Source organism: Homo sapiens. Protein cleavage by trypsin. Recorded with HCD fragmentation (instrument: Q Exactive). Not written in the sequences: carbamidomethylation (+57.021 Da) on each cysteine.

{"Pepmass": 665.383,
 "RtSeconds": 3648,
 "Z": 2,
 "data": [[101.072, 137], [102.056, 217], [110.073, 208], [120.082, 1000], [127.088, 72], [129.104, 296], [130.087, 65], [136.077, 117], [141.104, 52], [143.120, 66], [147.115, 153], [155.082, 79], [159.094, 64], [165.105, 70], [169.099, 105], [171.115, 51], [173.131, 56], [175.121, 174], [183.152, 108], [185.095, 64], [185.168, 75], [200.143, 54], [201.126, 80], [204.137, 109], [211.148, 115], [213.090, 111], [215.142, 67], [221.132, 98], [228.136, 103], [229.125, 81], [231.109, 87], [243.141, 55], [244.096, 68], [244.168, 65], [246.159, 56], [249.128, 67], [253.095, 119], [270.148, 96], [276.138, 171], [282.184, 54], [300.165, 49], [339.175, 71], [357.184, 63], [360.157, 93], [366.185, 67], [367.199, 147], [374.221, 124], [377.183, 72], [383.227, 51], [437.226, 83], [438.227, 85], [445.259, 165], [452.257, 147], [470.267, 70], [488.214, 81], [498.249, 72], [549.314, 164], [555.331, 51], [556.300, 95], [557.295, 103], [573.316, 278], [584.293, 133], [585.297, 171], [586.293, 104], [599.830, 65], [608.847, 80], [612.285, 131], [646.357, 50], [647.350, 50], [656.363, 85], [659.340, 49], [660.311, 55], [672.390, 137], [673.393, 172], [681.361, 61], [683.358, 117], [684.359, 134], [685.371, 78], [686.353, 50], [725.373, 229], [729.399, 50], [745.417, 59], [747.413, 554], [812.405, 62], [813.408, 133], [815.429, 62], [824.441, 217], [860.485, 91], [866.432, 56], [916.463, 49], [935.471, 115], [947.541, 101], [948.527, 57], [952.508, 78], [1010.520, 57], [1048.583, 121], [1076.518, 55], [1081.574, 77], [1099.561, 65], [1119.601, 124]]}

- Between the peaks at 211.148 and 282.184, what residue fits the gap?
  The gap amounts to 71.036; the matching residue is alanine (A) at residue mass 71.037.

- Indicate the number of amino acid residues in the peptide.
  Residue count: 13.

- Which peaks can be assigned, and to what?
  y1 = 147.12; y4 = 452.26; y5 = 549.31; y7 = 747.41; y9 = 947.54; y10 = 1048.58; y12 2+ = 608.85; b2 = 211.15; b3 = 282.18; b5 = 470.27; y1-H2O = 129.10; y1-NH3 = 130.09; y7-H2O = 729.40; y12-H2O 2+ = 599.83; a2 = 183.15; int PAT = 270.15; int PATS = 357.18; int PTPA = 367.20; Imm-F = 120.08

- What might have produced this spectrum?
  LPATSIPTPASFK (0.99)

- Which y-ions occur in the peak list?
  y1, y4, y5, y7, y9, y10 and y12.

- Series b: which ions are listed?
  b2, b3 and b5.

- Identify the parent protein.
  E3 SUMO-protein ligase RanBP2 (RANBP2, P49792), residues 1510 to 1522.